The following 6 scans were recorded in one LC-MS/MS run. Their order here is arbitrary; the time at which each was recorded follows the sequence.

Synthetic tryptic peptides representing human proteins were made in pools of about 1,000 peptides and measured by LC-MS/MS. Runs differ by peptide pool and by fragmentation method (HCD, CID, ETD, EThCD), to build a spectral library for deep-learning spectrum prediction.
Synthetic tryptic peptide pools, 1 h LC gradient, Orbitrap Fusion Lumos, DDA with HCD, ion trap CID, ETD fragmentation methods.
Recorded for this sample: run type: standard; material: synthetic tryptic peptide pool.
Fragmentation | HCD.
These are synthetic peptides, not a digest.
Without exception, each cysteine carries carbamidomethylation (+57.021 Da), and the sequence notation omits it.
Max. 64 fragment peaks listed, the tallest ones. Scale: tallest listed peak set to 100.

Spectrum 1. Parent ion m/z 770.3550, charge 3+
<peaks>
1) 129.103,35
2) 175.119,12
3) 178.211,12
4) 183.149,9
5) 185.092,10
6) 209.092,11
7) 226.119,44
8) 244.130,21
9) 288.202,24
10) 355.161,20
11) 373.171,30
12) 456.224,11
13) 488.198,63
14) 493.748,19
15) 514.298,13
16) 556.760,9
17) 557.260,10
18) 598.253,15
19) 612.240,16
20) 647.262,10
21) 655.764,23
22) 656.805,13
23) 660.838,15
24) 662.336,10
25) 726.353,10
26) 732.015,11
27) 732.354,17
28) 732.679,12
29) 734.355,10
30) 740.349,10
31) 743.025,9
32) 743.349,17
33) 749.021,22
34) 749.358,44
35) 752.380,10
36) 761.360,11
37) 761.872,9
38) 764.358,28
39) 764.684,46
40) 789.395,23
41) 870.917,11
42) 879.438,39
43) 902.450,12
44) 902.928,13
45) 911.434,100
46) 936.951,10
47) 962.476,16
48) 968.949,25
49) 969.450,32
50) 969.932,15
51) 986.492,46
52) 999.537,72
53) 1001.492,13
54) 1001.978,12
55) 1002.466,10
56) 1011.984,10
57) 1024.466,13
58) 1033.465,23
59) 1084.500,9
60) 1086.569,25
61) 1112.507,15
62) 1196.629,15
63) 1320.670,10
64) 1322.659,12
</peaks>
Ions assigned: 175.119: y1 +R; 288.202: y2 +I; 514.298: y4 +PE; 789.395: y7 +GSM; 999.537: y9 +PL; 1086.569: y10 +S; 1320.670: y12 +PH; 660.838: y12^2+; 734.355: y13^2+ +M[Oxidation]; 911.434: y16^2+ +PQE; 968.949: y17^2+ +D; 1033.465: y18^2+ +E; 732.015: y19^3+ +K; 244.130: b2 +DK; 373.171: b3 +E; 488.198: b4 +D; 655.764: b11^2+; 879.438: y16-CH4SO^2+; 902.928: y16-NH3^2+; 936.951: y17-CH4SO^2+; 1024.466: y18-H2O^2+; 226.119: b2-H2O; 355.161: b3-H2O; 647.262: b11-NH3^2+; 749.021: precursor-CH4SO^3+; 764.358: precursor-H2O^3+; 764.684: precursor-NH3^3+; 185.092: int. SP; 732.354: y19^3+ isotope; 732.679: y19^3+ 2nd isotope; 749.358: precursor-CH4SO^3+ isotope; 969.450: y17^2+ isotope
Assignment: DKEDPQEM[Oxidation]PHSPLGSMPEIR, secure, 99%
Recorded at 33.0 min

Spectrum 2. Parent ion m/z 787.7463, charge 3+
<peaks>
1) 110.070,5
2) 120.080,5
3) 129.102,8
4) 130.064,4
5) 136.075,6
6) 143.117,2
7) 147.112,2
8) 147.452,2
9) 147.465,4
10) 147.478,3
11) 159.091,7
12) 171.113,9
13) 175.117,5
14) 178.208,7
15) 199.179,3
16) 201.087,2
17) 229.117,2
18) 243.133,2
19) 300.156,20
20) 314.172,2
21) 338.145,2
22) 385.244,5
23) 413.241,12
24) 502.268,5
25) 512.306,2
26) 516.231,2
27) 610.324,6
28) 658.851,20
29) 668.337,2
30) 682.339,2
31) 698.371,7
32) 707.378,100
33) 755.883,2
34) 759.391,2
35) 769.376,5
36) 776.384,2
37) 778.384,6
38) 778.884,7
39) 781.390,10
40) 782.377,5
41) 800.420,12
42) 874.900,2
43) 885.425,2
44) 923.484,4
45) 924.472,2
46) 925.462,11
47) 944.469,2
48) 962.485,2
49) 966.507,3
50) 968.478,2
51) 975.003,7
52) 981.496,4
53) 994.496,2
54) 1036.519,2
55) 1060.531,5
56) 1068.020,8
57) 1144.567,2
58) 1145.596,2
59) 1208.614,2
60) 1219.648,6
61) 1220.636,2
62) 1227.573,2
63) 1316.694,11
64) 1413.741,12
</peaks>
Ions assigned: 147.112: y1 +K; 923.484: y9; 1219.648: y12 +PQA; 610.324: y12^2+; 1316.694: y13 +P; 658.851: y13^2+; 1413.741: y14 +P; 707.378: y14^2+; 800.420: y15^2+ +W; 925.462: y17^2+ +YS; 975.003: y18^2+ +V; 171.113: b2 +VA; 300.156: b3 +E; 413.241: b4 +I; 512.306: b5 +V; 129.102: y1-H2O; 698.371: y14-H2O^2+; 143.117: a2; 385.244: a4; 201.087: int. AE; 243.133: int. EI; 314.172: int. AEI; 120.080: immonium F; 136.075: immonium Y; 159.091: immonium W; 924.472: y9 isotope; 1220.636: y12 isotope
Assignment: VAEIVYSWPPPQATQAGGFKSK, secure, 99%
Recorded at 38.9 min

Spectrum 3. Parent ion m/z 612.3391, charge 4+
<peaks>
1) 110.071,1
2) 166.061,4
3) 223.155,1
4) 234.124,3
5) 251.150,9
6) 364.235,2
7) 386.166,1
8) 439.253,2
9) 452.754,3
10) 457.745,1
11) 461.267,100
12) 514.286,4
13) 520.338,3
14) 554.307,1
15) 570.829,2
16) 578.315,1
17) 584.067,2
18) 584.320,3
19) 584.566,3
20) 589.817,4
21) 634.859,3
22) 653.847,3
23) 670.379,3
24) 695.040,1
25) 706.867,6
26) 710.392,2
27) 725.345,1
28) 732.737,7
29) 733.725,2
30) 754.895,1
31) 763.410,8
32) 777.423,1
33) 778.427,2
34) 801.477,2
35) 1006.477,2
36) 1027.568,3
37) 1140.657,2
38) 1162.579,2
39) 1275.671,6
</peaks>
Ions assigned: 461.267: y8^2+; 554.307: y10^2+ +AD; 589.817: y11^2+ +A; 653.847: y12^2+ +Q; 710.392: y13^2+ +I; 695.040: y19^3+; 732.737: y20^3+ +L; 778.427: y21^3+ +H; 584.067: y21^4+; 251.150: b2 +IH; 364.235: b3 +L; 520.338: b4 +R; 801.477: b7 +PPS; 1027.568: b9 +PE; 514.286: b9^2+; 1140.657: b10 +I; 570.829: b10^2+; 634.859: b11^2+ +Q; 670.379: b12^2+ +A; 763.410: b14^2+ +AD; 452.754: y8-NH3^2+; 754.895: b14-NH3^2+; 223.155: a2; 386.166: int. QAAD; 110.071: immonium H; 584.320: y21^4+ isotope; 584.566: y21^4+ 2nd isotope
Assignment: IHLRPPSPEIQAADPPTPRPTR, secure, 99%
Recorded at 29.1 min

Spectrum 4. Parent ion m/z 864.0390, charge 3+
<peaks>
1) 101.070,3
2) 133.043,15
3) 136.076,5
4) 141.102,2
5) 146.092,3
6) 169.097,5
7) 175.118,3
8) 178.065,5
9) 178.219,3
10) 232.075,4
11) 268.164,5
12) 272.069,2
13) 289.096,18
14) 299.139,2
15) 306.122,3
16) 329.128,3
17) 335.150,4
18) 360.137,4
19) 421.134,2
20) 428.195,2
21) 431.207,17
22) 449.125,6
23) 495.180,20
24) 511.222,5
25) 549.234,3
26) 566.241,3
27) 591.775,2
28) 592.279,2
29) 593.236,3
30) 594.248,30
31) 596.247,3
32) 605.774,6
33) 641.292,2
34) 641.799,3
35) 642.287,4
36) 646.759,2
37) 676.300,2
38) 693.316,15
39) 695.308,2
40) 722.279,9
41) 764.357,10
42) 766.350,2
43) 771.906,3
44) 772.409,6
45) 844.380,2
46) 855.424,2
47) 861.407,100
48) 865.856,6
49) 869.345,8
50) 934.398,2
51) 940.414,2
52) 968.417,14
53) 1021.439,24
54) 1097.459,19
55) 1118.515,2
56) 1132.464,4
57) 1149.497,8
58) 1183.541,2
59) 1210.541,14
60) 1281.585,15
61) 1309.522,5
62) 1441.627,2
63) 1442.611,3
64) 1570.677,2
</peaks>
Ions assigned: 175.118: y1 +R; 335.150: y2 +C; 495.180: y3 +C; 594.248: y4 +V; 693.316: y5 +V; 764.357: y6 +A; 861.407: y7 +P; 431.207: y7^2+; 1021.439: y8 +C; 511.222: y8^2+; 1149.497: y9 +Q; 1309.522: y10 +C; 593.236: b4; 722.279: b5 +E; 869.345: b6 +F; 968.417: b7 +V; 1097.459: b8 +E; 549.234: b8^2+; 1210.541: b9 +L; 605.774: b9^2+; 1281.585: b10 +A; 641.292: b10^2+; 844.380: y7-NH3; 646.759: y10-NH3^2+; 299.139: a2; 940.414: a7; 141.102: int. PA-CO; 169.097: int. PA; 232.075: int. AC; 268.164: int. PAV; 289.096: int. CQ; 329.128: int. CPA; 360.137: int. ACQ; 428.195: int. CPAV; 449.125: int. CQC; 101.070: immonium Q; 133.043: immonium C(cam); 136.076: immonium Y; 641.799: b10^2+ isotope
Assignment: YYEHEFVELACQCPAVVCCR, secure, 99%
Recorded at 38.4 min

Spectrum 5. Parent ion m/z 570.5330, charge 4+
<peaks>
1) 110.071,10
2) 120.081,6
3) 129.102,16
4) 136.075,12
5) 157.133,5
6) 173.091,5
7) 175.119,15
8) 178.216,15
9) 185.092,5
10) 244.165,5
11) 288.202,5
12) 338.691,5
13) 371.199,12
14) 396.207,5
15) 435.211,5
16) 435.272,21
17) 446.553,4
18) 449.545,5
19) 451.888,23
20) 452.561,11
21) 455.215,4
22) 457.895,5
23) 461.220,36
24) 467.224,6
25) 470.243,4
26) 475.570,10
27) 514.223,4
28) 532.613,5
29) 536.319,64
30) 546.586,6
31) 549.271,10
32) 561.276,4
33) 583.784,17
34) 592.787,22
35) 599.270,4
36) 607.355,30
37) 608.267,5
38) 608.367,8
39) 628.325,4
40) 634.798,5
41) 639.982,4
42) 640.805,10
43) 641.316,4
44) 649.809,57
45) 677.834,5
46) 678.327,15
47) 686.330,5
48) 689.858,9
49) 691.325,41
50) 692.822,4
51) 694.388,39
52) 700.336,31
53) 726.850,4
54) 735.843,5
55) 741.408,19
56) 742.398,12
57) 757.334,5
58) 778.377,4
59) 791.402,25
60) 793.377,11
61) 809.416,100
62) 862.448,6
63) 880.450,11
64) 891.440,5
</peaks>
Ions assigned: 175.119: y1 +R; 288.202: y2 +I; 435.272: y3 +F; 536.319: y4 +T; 607.355: y5 +A; 694.388: y6 +S; 809.416: y7 +D; 880.450: y8 +A; 741.408: b6; 549.271: b10^2+; 592.787: b11^2+ +S; 649.809: b12^2+ +N; 700.336: b13^2+ +T; 467.224: b13^3+; 338.691: y6-H2O^2+; 791.402: y7-H2O; 396.207: y7-H2O^2+; 862.448: y8-H2O; 583.784: b11-H2O^2+; 640.805: b12-H2O^2+; 691.325: b13-H2O^2+; 726.850: b14-H2O^2+; 157.133: a2; 173.091: int. TA; 110.071: immonium H; 120.081: immonium F; 136.075: immonium Y; 608.367: y5 isotope; 641.316: b12-H2O^2+ isotope
Assignment: LAKQYHPDSGSNTADSATFIR, secure, 99%
Recorded at 25.0 min

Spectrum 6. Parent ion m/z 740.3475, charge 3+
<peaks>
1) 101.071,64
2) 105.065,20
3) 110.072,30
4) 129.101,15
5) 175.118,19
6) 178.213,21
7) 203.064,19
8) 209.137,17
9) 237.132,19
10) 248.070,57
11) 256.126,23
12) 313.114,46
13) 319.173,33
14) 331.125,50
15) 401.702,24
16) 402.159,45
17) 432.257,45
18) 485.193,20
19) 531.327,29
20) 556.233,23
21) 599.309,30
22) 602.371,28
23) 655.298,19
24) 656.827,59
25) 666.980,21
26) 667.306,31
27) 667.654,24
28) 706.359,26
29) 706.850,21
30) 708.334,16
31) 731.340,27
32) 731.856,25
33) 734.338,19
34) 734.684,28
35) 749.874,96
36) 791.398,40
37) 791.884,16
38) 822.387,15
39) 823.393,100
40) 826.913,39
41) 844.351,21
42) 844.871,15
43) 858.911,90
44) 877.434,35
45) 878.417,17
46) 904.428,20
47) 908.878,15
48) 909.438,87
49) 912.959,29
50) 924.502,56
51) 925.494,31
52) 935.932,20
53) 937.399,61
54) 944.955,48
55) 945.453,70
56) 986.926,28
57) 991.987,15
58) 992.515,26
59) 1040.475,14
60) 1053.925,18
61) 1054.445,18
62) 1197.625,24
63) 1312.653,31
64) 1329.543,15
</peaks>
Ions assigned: 175.118: y1 +R; 319.173: y3 +SG; 432.257: y4 +L; 531.327: y5 +V; 602.371: y6 +A; 924.502: y9 +GQH; 1197.625: y11 +CL; 599.309: y11^2+; 1312.653: y12 +D; 656.827: y12^2+; 706.359: y13^2+ +V; 749.874: y14^2+ +S; 823.393: y15^2+ +M[Oxidation]; 858.911: y16^2+ +A; 909.438: y17^2+ +T; 944.955: y18^2+ +A; 203.064: b2 +DS; 331.125: b3 +Q; 402.159: b4 +A; 791.398: y15-CH4SO^2+; 826.913: y16-CH4SO^2+; 877.434: y17-CH4SO^2+; 912.959: y18-CH4SO^2+; 313.114: b3-H2O; 485.193: b5-H2O; 556.233: b6-H2O; 734.338: precursor-H2O^3+; 101.071: immonium Q; 110.072: immonium H; 706.850: y13^2+ isotope; 734.684: precursor-H2O^3+ isotope; 925.494: y9 isotope; 945.453: y18^2+ isotope
Assignment: DSQATAM[Oxidation]SVDCLGQHAVLSGR, secure, 99%
Recorded at 31.8 min